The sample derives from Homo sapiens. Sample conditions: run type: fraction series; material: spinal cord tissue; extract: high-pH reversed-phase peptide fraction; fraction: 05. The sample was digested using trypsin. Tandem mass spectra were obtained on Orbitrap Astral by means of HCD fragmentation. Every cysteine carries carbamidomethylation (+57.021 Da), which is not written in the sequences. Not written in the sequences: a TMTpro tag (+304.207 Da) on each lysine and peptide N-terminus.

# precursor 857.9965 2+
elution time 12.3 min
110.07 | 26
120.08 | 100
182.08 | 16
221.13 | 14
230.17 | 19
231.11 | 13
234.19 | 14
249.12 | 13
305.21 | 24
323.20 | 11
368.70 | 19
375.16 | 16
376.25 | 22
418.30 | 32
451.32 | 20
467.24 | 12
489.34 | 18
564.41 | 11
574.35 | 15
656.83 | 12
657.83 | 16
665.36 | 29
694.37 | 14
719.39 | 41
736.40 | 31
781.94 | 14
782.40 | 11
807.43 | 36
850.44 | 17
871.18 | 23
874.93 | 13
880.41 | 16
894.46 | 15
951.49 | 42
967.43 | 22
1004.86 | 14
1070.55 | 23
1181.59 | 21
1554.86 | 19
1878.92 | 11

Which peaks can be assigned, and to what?
451.32 [y1], 564.41 [y2], 376.25 [b1], 489.34 [b2], 719.39 [b4], 850.44 [b5], 305.21 [intact tag]

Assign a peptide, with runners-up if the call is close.
ALDDMISTLK (prob. 99%)